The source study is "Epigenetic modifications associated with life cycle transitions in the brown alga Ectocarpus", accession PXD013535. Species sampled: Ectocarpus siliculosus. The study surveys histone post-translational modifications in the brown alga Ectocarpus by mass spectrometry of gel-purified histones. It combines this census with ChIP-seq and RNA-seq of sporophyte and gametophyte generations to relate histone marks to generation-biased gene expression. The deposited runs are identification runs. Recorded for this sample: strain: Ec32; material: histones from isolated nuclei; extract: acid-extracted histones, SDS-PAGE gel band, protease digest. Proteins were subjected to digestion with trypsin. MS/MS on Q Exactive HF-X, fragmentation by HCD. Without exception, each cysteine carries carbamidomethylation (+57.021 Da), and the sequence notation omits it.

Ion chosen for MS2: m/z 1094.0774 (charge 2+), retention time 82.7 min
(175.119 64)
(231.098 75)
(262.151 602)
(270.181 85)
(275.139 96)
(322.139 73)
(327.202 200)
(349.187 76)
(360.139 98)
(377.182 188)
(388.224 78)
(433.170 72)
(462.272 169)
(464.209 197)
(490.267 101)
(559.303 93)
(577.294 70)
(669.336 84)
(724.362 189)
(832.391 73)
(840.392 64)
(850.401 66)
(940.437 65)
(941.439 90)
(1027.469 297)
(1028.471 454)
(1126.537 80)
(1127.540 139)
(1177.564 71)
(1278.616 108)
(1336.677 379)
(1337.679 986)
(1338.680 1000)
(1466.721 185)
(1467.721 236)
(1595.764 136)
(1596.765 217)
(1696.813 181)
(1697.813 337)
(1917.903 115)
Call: QLPSGTLLVTGPYSVN[Deamidated]GVPMR
Assignment confidence: tentative
Other contenders: AVAGGRGLLAARCAEAAETVSR isolated at M+1 (doubtful)
Different peptides fit this precursor.
Assignments (best match):
y12	1278.616
y5	559.303
y11	1177.564
y1	175.119